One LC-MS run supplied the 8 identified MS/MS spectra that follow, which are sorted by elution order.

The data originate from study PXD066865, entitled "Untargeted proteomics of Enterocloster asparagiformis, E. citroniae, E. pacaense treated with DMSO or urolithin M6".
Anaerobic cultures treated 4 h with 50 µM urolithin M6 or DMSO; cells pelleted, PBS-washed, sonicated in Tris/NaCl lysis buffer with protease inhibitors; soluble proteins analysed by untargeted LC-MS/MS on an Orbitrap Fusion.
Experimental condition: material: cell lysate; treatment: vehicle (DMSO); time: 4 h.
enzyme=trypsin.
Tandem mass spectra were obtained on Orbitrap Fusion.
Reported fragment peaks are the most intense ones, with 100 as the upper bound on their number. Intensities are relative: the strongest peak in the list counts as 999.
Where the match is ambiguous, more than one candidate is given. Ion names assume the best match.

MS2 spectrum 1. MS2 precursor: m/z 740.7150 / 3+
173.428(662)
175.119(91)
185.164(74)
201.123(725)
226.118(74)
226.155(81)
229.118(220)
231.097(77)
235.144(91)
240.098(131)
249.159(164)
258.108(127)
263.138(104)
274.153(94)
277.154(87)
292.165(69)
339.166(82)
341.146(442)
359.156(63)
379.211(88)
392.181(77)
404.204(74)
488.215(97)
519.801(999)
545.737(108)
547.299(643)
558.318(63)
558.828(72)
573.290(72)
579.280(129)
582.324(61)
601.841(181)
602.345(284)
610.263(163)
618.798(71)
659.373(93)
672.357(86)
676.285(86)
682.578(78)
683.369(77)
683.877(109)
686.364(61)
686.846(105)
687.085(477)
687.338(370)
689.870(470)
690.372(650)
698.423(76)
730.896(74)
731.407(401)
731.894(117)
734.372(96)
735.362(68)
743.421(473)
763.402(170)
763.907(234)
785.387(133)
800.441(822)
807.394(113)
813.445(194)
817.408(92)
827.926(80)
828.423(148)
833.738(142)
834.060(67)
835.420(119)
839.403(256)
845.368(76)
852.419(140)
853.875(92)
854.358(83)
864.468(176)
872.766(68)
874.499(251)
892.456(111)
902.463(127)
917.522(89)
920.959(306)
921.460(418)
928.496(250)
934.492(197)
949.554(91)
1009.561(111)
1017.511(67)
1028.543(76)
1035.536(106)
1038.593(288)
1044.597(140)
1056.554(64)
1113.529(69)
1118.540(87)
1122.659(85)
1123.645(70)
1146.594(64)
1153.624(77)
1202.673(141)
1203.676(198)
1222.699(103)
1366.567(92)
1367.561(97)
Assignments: 175.119 = y1 | 226.118 = int. PAG | 235.144 = a2 | 263.138 = b2 | 274.153 = y5++ | 341.146 = int. TEQ-H2O | 359.156 = int. TEQ | 379.211 = y3 | 547.299 = y5 | 734.372 = b6 | 743.421 = y7 | 800.441 = y8 | 817.408 = b7-H2O | 828.423 = b15-H2O++ | 835.420 = b7 | 920.959 = y17-H2O++ | 921.460 = b17++ | 928.496 = y9 | 934.492 = b8 | 1035.536 = b9 | 1056.554 = y10
Match: VYVKDETVTEQQGPVPAGFR, probability 99%
Precursor error: +0.4 ppm
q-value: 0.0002
Neutral mass: 2219.123 Da

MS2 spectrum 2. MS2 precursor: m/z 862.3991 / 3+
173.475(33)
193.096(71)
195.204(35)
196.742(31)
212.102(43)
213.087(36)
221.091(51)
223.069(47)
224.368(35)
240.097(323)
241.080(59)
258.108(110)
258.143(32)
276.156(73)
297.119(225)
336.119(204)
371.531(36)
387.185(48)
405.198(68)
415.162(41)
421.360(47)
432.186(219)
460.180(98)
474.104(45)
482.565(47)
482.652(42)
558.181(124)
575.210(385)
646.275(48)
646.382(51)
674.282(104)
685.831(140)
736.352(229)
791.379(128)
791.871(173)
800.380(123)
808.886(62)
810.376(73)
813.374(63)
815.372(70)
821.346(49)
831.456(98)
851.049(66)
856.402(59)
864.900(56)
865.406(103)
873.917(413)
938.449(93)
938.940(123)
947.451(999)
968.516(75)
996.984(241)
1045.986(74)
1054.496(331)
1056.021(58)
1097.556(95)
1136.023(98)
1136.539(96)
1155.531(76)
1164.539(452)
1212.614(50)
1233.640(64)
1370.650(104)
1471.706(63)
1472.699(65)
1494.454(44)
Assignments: 193.096 = int. GY-CO | 221.091 = int. GY | 240.097 = b2-H2O | 241.080 = b2-NH3 | 258.108 = b2 | 258.143 = y2-H2O | 276.156 = y2 | 297.119 = b3-H2O | 336.119 = int. GYD | 387.185 = y3-H2O | 405.198 = y3 | 460.180 = b4-H2O | 575.210 = b5-H2O | 646.382 = y5 | 674.282 = b6-H2O | 685.831 = y12++ | 736.352 = y13++ | 791.379 = y14-H2O++ | 791.871 = y14-NH3++ | 800.380 = y14++ | 821.346 = b7-H2O | 831.456 = y7 | 856.402 = precursor-H2O+++ | 865.406 = y15-NH3++ | 873.917 = y15++ | 938.449 = y16-H2O++ | 938.940 = y16-NH3++ | 947.451 = y16++ | 968.516 = y8 | 996.984 = y17++ | 1045.986 = y18-NH3++ | 1054.496 = y18++ | 1097.556 = y9 | 1136.023 = y19++ | 1155.531 = b20++ | 1164.539 = y20++ | 1370.650 = y12 | 1471.706 = y13 | 1472.699 = y13 isotope
Match: EQGYDVFFQTGTDEHGQKIEEK, probability 99%
Precursor error: +1.4 ppm
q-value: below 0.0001
Neutral mass: 2584.175 Da

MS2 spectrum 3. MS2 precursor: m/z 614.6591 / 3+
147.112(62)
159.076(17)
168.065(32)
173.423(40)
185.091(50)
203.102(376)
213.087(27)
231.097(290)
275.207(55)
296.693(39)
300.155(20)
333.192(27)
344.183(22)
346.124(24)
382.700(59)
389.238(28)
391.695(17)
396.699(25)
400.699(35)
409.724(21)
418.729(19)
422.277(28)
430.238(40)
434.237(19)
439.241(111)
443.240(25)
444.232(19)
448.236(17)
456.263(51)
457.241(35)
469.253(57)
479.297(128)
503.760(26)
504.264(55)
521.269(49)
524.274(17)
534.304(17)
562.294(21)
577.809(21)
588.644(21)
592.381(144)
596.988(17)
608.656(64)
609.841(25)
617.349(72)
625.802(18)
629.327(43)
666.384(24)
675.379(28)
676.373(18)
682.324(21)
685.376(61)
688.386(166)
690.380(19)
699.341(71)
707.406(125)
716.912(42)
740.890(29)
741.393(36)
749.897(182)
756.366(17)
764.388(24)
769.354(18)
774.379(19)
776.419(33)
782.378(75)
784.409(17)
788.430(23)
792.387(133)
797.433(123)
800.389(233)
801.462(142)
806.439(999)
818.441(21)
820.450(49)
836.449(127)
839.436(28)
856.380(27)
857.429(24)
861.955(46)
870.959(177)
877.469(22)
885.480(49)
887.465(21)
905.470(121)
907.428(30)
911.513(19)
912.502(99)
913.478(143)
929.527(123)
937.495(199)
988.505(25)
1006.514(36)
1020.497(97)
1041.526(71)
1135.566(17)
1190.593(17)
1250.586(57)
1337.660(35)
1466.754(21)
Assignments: 147.112 = y1 | 203.102 = a2 | 213.087 = b2-H2O | 231.097 = b2 | 275.207 = y2 | 296.693 = y5++ | 333.192 = int. GFK | 344.183 = b3 | 346.124 = int. TED | 396.699 = b6++ | 409.724 = y7-H2O++ | 418.729 = y7++ | 422.277 = y3 | 444.232 = b7-H2O++ | 469.253 = y8++ | 479.297 = y4 | 503.760 = b8++ | 534.304 = int. RYLT | 562.294 = int. LERY | 592.381 = y5 | 608.656 = precursor-H2O+++ | 625.802 = b10++ | 629.327 = b5 | 676.373 = y11-H2O++ | 685.376 = y11++ | 690.380 = y6-NH3 | 707.406 = y6 | 740.890 = y12-H2O++ | 741.393 = y12-H2O++ isotope | 749.897 = y12++ | 764.388 = a6 | 774.379 = b6-H2O | 792.387 = b6 | 797.433 = y13-H2O++ | 806.439 = y13++ | 818.441 = y7-H2O | 836.449 = y7 | 861.955 = y14-H2O++ | 870.959 = y14++ | 887.465 = b7-H2O | 905.470 = b7 | 937.495 = y8 | 988.505 = b8-H2O | 1006.514 = b8 | 1135.566 = b9 | 1250.586 = b10
Match: TELERYLTEDLGFKK, probability 99%
Precursor error: -0.9 ppm
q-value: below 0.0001
Neutral mass: 1840.955 Da
Likely co-fragmented peptide: TTARPGDTIQLALDLEK, 3+, precursor 614.67. Ions: 389.238 = y3 | 430.238 = b4 | 504.264 = y4 | 617.349 = y5 | 688.386 = y6 | 699.341 = b7 | 800.389 = b8 | 913.478 = b9 | 929.527 = y8 | 1041.526 = b10

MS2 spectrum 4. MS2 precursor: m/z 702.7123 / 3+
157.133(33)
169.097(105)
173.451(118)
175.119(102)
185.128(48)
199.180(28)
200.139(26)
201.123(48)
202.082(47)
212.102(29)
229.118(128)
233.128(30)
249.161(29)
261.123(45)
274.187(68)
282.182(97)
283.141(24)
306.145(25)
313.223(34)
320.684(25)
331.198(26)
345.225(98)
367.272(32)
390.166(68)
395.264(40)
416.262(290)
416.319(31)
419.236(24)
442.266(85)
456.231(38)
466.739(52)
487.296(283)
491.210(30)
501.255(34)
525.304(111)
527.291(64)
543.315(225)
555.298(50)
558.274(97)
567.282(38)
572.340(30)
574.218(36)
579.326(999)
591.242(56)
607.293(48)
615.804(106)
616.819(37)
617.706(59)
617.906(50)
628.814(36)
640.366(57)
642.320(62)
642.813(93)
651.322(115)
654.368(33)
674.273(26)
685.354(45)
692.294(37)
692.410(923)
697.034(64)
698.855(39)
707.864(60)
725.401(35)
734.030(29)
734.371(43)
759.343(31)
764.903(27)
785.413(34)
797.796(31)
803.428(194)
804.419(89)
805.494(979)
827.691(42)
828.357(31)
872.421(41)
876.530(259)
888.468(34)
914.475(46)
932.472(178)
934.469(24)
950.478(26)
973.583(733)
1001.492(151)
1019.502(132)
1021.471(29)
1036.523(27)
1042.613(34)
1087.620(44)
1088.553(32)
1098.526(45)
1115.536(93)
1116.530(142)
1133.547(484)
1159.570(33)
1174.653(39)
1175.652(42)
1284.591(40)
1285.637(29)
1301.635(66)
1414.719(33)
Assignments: 157.133 = int. AL-CO | 169.097 = int. PA | 175.119 = y1 | 185.128 = int. AL | 200.139 = b2 | 202.082 = int. SN | 212.102 = int. NP | 233.128 = int. PY-CO | 261.123 = int. PY | 274.187 = y2 | 282.182 = int. PAL | 283.141 = int. NPA | 306.145 = int. YAA | 313.223 = b3 | 320.684 = b6++ | 345.225 = y3 | 390.166 = int. PYE | 395.264 = int. PALL | 416.262 = y4 | 442.266 = b4 | 466.739 = b8++ | 487.296 = y9++ | 491.210 = int. ETPY | 501.255 = b9-H2O++ | 525.304 = b5-H2O | 543.315 = b5 | 558.274 = b10-H2O++ | 567.282 = b10++ | 579.326 = y5 | 591.242 = int. PYESN | 607.293 = b11-NH3++ | 615.804 = b11++ | 640.366 = b6 | 642.320 = b12-H2O++ | 642.813 = b12-NH3++ | 651.322 = b12++ | 692.410 = y6 | 697.034 = precursor-NH3+++ | 698.855 = b13-H2O++ | 707.864 = b13++ | 785.413 = b7-H2O | 803.428 = b7 | 805.494 = y7 | 876.530 = y8 | 932.472 = b8 | 973.583 = y9 | 1001.492 = b9-H2O | 1019.502 = b9 | 1087.620 = y10 | 1115.536 = b10-H2O | 1116.530 = b10-NH3 | 1133.547 = b10 | 1174.653 = y11 | 1175.652 = y11 isotope | 1301.635 = b12 | 1414.719 = b13
Match: KALETPYESNPALLYAAVR, probability 99%
Precursor error: -0.3 ppm
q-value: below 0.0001
Neutral mass: 2105.115 Da

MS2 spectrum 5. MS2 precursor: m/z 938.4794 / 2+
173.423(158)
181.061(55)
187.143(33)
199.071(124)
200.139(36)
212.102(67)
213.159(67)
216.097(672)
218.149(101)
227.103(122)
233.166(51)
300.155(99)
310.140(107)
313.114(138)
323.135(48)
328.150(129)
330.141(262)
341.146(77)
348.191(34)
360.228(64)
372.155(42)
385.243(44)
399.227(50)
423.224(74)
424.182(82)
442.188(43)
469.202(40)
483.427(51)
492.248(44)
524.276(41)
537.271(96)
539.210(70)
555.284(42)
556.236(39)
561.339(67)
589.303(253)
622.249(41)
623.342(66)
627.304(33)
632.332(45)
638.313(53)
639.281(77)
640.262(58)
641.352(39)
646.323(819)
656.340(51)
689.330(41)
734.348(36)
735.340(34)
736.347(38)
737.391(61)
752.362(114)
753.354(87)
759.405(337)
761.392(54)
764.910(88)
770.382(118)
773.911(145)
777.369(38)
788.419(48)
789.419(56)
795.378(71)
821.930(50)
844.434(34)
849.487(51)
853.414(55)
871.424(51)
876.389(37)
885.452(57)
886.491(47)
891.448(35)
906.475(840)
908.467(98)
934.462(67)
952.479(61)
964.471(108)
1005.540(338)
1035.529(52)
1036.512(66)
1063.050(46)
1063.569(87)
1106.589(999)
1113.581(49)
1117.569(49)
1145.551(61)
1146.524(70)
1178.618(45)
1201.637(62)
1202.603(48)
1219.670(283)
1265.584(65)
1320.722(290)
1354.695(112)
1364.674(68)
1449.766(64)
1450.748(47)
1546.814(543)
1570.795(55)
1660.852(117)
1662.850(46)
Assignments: 199.071 = b2-NH3 | 200.139 = y2-H2O | 212.102 = int. NP | 216.097 = b2 | 218.149 = y2 | 227.103 = int. PE | 310.140 = int. PET-H2O | 313.114 = b3-NH3 | 323.135 = int. NPE-H2O | 328.150 = int. PET | 330.141 = b3 | 341.146 = int. NPE | 348.191 = int. TVF | 360.228 = int. VFI | 372.155 = int. PC[+58.0055]I | 469.202 = int. QNPE | 492.248 = y4 | 539.210 = b5-NH3 | 556.236 = b5 | 589.303 = y5 | 640.262 = b6-NH3 | 641.352 = int. PETITV | 646.323 = y6 | 752.362 = b7-H2O | 759.405 = y7 | 764.910 = y14-H2O++ | 773.911 = y14++ | 821.930 = y15-H2O++ | 871.424 = b8 | 906.475 = y8 | 952.479 = b9-H2O | 1005.540 = y9 | 1106.589 = y10 | 1219.670 = y11 | 1320.722 = y12 | 1449.766 = y13 | 1546.814 = y14 | 1660.852 = y15
Match: SQNPETITVFIGPC[+58.0055]IAK, probability 90%
Neutral mass: 1874.944 Da

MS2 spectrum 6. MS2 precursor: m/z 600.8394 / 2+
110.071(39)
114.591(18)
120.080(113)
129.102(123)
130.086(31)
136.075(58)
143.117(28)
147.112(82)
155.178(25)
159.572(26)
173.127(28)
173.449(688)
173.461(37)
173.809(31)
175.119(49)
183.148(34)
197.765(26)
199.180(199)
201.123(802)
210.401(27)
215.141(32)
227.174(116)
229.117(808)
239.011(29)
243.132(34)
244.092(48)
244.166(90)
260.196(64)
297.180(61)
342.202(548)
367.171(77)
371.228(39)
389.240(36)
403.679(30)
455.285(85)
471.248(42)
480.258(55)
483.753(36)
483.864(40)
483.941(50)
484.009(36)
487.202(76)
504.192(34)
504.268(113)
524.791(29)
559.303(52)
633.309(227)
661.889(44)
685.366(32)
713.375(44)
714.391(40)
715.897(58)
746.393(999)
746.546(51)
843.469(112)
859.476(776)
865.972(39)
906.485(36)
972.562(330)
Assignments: 129.102 = y1-H2O | 130.086 = y1-NH3 | 147.112 = y1 | 199.180 = int. LL-CO | 201.123 = a2 | 215.141 = int. LE-CO | 227.174 = int. LL | 229.117 = b2 | 243.132 = int. LE | 260.196 = y2 | 342.202 = b3 | 371.228 = y3-H2O | 389.240 = y3 | 455.285 = b4 | 471.248 = int. ILED | 487.202 = int. LEDE | 504.268 = y4 | 633.309 = y5 | 746.393 = y6 | 859.476 = y7 | 972.562 = y8
Match: DLLILEDELK, probability 99%
Precursor error: -0.6 ppm
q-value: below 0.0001
Neutral mass: 1199.664 Da

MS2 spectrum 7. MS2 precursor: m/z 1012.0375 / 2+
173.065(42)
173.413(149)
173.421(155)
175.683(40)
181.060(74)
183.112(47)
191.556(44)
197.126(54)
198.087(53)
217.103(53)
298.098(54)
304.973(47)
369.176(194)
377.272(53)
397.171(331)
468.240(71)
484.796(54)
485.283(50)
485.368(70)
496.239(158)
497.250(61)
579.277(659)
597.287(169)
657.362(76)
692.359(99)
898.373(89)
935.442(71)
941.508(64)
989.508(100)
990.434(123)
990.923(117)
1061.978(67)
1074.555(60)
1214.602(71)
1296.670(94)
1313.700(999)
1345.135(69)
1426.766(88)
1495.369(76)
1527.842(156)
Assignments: 298.098 = b3 | 369.176 = a4 | 397.171 = b4 | 496.239 = b5 | 579.277 = b6-H2O | 597.287 = b6 | 657.362 = y13++ | 692.359 = b7-H2O | 989.508 = y10 | 1296.670 = y13-NH3 | 1313.700 = y13 | 1426.766 = y14 | 1527.842 = y15
Match: (pyro)-QGEVVTLPNINTIADGTAVK, probability 90%
Precursor error: -1.4 ppm
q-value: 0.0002
Neutral mass: 2022.060 Da

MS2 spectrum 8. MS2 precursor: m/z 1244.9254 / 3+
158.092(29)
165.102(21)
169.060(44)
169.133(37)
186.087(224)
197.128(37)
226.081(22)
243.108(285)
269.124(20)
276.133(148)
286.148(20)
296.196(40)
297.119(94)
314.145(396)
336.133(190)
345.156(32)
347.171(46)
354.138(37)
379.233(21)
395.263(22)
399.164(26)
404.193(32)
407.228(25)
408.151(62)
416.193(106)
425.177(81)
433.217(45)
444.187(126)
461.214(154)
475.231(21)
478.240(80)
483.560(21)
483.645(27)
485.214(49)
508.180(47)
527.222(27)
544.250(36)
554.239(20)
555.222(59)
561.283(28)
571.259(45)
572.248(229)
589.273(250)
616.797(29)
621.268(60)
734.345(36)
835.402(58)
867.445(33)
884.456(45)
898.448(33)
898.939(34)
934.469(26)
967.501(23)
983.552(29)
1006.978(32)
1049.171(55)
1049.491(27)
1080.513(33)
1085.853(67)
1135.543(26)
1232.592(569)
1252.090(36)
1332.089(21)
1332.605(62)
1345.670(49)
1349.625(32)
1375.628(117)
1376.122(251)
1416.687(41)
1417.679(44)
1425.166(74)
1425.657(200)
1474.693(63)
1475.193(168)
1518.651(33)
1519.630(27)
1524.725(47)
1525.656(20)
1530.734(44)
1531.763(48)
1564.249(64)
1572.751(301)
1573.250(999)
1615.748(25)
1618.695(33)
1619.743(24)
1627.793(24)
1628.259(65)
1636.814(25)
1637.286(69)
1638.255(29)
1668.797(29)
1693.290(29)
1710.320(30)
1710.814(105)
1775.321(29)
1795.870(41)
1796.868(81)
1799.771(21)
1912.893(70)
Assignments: 158.092 = a2 | 169.060 = b2-NH3 | 169.133 = int. PV-CO | 186.087 = b2 | 197.128 = int. PV | 226.081 = y3++ | 243.108 = b3 | 276.133 = int. FQ | 286.148 = a4 | 296.196 = int. PVV | 297.119 = b4-NH3 | 314.145 = b4 | 336.133 = y2 | 347.171 = int. AFQ | 395.263 = int. PVVV | 404.193 = int. GAFQ | 433.217 = a5 | 444.187 = b5-NH3 | 461.214 = b5 | 508.180 = y4 | 571.259 = b6-H2O | 572.248 = b6-NH3 | 589.273 = b6 | 616.797 = y11++ | 621.268 = y5 | 734.345 = y6 | 835.402 = y7 | 867.445 = b9-NH3 | 884.456 = b9 | 898.448 = y17++ | 934.469 = y8 | 1135.543 = y10 | 1232.592 = y11 | 1332.089 = y24++ | 1332.605 = b13 | 1345.670 = y12 | 1375.628 = y25++ | 1376.122 = y25++ isotope | 1416.687 = y13 | 1417.679 = y13 isotope | 1425.166 = y26++ | 1425.657 = y26++ isotope | 1474.693 = y27++ | 1475.193 = y27++ isotope | 1530.734 = y14 | 1564.249 = y29-NH3++ | 1572.751 = y29++ | 1573.250 = y29++ isotope | 1627.793 = y30-H2O++ | 1628.259 = y30-NH3++ | 1636.814 = y30++ | 1710.320 = y31++ | 1710.814 = y31++ isotope | 1795.870 = y17 | 1796.868 = y17 isotope
Match: NAGAFQPVVVSC[+58.0055]TELFTDGAHNAIPSNVTILGDC[+58.0055]R, probability 90%
Neutral mass: 3731.754 Da